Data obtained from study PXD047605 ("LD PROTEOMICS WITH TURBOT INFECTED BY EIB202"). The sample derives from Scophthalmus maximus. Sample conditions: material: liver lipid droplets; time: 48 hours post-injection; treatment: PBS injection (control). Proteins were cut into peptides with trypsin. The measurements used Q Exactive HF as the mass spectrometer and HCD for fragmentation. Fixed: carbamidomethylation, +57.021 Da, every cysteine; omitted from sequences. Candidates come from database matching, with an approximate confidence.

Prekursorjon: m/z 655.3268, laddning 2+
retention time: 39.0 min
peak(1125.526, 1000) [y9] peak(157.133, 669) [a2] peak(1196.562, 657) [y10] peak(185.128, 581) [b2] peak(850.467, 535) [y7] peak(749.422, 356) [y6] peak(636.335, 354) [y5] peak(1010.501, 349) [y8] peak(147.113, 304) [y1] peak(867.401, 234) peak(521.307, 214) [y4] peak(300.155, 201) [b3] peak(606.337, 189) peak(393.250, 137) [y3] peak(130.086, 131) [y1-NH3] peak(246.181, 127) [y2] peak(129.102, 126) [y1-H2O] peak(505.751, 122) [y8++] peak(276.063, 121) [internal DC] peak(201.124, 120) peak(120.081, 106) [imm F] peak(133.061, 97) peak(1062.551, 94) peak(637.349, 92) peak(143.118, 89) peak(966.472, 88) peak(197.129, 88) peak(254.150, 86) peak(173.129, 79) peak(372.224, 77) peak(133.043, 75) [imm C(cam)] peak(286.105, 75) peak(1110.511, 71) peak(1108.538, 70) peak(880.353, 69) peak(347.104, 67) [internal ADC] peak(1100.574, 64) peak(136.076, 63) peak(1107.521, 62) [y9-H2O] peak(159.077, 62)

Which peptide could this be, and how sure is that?
IADCTLDQFVK
Probability correct: 99%

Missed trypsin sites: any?
No missed cleavages.

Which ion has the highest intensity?
Ion y9 is the peak at m/z 1125.526: the last 9 residues (DCTLDQFVK), charge 1+.

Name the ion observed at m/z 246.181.
Peak m/z 246.181 -> y2: the last 2 residues (VK), charge 1+.